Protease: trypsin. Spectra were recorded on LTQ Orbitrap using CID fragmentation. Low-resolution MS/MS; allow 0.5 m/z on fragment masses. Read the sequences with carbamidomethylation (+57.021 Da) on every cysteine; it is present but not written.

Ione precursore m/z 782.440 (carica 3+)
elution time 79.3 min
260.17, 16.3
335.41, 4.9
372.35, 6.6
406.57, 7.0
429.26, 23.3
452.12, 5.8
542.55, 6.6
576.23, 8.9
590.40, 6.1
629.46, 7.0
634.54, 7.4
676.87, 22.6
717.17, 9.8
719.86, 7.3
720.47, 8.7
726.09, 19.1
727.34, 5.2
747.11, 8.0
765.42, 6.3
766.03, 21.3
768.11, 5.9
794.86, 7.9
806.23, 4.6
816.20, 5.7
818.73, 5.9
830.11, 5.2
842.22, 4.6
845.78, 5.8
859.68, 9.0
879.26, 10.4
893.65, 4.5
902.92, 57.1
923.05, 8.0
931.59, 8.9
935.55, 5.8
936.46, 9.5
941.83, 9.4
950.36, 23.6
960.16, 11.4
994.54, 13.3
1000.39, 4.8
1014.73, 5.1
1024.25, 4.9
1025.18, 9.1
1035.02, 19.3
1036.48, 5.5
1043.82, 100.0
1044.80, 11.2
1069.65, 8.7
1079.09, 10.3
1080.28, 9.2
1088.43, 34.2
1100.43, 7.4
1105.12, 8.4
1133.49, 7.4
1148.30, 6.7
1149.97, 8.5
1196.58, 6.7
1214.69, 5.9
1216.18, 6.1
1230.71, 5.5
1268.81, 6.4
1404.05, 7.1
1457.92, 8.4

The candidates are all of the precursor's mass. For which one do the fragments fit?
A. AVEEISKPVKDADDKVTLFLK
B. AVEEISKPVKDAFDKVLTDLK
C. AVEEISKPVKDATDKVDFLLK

Option B.

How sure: 99%
Marked peaks:
ion	m/z
b19^2	1043.82
y16^2	902.92
y19^2	1088.43
y17-H2O^2	950.36
b4	429.26
b19-H2O^2 or b19-NH3^2	1035.02
y19^3	726.09
y2	260.17
b16^2	879.26
y19-H2O^2	1079.09
b9-NH3	936.46
y8	931.59
y14^2	794.86
b20^2	1100.43
b12^2	634.54
b6	629.46
b11	1196.58
b14^2	765.42
y18-H2O^2	1014.73
y16-H2O^2	893.65